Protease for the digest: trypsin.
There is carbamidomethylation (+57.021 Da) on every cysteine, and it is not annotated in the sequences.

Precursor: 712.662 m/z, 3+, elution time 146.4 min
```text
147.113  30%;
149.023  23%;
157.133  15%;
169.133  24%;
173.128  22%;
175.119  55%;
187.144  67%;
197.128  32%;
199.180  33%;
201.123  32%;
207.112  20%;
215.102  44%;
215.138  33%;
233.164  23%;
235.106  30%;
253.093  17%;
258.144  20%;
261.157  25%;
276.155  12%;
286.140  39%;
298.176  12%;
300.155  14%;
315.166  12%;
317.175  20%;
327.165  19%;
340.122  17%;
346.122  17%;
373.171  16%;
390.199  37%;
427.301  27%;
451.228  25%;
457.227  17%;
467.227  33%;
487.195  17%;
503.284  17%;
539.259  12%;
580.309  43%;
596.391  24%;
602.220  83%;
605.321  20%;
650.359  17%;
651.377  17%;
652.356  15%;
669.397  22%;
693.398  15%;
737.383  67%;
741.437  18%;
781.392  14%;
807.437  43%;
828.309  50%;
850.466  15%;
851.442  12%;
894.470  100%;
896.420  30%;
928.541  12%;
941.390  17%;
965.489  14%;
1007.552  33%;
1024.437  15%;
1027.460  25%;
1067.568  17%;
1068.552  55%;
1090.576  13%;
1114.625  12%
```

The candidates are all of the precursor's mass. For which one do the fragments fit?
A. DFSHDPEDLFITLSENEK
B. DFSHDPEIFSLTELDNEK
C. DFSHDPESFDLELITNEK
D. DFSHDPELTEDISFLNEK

Best fit: D

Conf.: very strong
Peaks accounted for: 147.113 [y1], 235.106 [a2], 258.144 [y2-H2O], 276.155 [y2], 346.122 [internal TED], 373.171 [y3-NH3], 390.199 [y3], 487.195 [b4], 503.284 [y4], 539.259 [y9-NH3^2+], 602.220 [b5], 650.359 [y5], 737.383 [y6], 828.309 [b7], 850.466 [y7], 941.390 [b8], 965.489 [y8], 1024.437 [b9-H2O]
Likely also present: TIKPQTITTM(+15.99)LSNLLYER (3+), giving 175.119 [y1], 215.138 [b2], 467.227 [y3], 580.309 [y4], 669.397 [b6], 807.437 [y6], 894.470 [y7], 1007.552 [y8]